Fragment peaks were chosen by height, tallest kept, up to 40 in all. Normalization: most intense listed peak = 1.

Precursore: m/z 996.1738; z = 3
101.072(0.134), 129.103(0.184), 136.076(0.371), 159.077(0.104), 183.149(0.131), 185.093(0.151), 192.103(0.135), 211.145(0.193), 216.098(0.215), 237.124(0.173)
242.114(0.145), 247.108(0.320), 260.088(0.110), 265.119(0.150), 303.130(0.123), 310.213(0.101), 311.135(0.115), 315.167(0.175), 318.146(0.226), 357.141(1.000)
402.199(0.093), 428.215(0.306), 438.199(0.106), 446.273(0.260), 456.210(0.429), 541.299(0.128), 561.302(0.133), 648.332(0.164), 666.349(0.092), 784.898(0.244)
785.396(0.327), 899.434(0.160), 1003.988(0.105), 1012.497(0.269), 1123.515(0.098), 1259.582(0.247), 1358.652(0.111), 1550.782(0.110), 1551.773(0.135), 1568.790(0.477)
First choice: YTASSQVLLPSGDVPLVC[Carbamidomethyl]TVNHSN[Deamidated]GNKK
Probability: 90%
Other contenders: -
Chemical formula: C128H208N36O44S | Calculated monoisotopic mass: 2985.4866 Da | Precursor error: +4.3 ppm | Share of listed intensity explained: 88% | Species: Equus caballus | Precursor neutral mass: 2985.500 Da | Residues the ladder does not order: Y1-T2, A3-L9, P10-V14, P15-L16, C18-V20, G25-K28
Ions assigned:
446.273 y4
561.302 y5
648.332 y6
785.396 y7
899.434 y8
1259.582 y11
1358.652 y12
1568.790 y14
784.898 y14++
1012.497 y19++
265.119 b2
129.103 y1-H2O
1550.782 y14-H2O
1551.773 y14-NH3
1003.988 y19-NH3++
247.108 b2-H2O
318.146 b3-H2O
237.124 a2
159.077 internal-AS
183.149 internal-LP-CO
185.093 internal-PS
211.145 internal-LP
216.098 internal-SQ
242.114 internal-PSG
260.088 internal-SGD
303.130 internal-SSQ
310.213 internal-VPL
315.167 internal-SQV
357.141 internal-PSGD
402.199 internal-SSQV
456.210 internal-PSGDV
101.072 immonium Q
136.076 immonium Y

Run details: Organism: Equus caballus. Conditions of this sample: material: synovial fluid; extract: native (no depletion). Digested with trypsin. Acquisition instrument: Q Exactive.